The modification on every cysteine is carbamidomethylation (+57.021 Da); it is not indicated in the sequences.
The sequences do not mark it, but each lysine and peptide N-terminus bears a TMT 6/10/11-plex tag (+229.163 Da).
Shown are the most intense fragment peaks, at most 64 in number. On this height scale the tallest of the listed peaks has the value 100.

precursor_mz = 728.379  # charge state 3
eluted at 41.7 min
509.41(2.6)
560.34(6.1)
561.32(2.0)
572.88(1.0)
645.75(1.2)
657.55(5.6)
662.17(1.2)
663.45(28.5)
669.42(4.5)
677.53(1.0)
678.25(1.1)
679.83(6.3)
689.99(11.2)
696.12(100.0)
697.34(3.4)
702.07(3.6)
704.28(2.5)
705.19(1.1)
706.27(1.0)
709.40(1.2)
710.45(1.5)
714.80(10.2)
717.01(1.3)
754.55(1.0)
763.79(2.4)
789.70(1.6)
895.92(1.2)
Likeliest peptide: HAAPAPS[Phospho]AKSS[Phospho]PSK 55% / HAAPAPSAKS[Phospho]S[Phospho]PSK 35%
Source protein: Dihydropyrimidinase-related protein 1 (Crmp1, P97427); Organism: Mus musculus; Observed mass: 2182.115 Da
Peaks accounted for under the best match: 560.34: y3, 561.32: y3 M+1, 679.83: b10-H3PO4 2+, 696.12: precursor-H3PO4 3+, 763.79: b11-H3PO4 2+

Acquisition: Organism of origin: Mus musculus. Experimental condition: material: striatum; treatment: L-DOPA; extract: phosphopeptide enrichment (Fe-NTA). The proteins underwent trypsin digestion. Instrument: Orbitrap Fusion, CID. MS2 resolution: low (0.5 m/z tolerance).